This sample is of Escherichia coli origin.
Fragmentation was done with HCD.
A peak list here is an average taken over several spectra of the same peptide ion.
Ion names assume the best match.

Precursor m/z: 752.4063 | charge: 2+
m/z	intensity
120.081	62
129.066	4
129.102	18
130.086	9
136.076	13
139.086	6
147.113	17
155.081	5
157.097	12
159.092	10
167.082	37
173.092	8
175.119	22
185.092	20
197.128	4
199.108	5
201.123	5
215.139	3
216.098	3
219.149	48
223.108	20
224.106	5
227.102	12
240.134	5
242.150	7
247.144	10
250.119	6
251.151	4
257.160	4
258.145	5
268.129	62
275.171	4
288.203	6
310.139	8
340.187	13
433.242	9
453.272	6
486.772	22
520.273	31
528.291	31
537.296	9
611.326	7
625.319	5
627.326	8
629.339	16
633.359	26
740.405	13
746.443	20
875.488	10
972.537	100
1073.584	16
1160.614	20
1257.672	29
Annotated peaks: y9 at 972.537, F immonium at 120.081, a2 at 219.149, internal PS-H2O at 167.082, y5 at 520.273, y10-H2O^2 at 528.291, y12 at 1257.672, y6 at 633.359, y9^2 at 486.772, y11 at 1160.614, y7 at 746.443, internal PS at 185.092, y1-H2O at 129.102, y1 at 147.113, y10 at 1073.584, internal PEI at 340.187, internal PE at 227.102, internal PS-CO at 157.097, b2 at 247.144, y8 at 875.488, y10^2 at 537.296, y1-NH3 at 130.086, y4 at 433.242, b6-H2O at 611.326, internal PEII at 453.272, internal PSTPEI at 625.319, y2-NH3 at 258.145, internal TP at 199.108, internal IS at 201.123, y2 at 275.171, internal VP at 197.128, y2-H2O at 257.160
Best match: FVPSTPEIISSAQK 0.99
Modified residues: none
Molecular formula: C68H110N16O22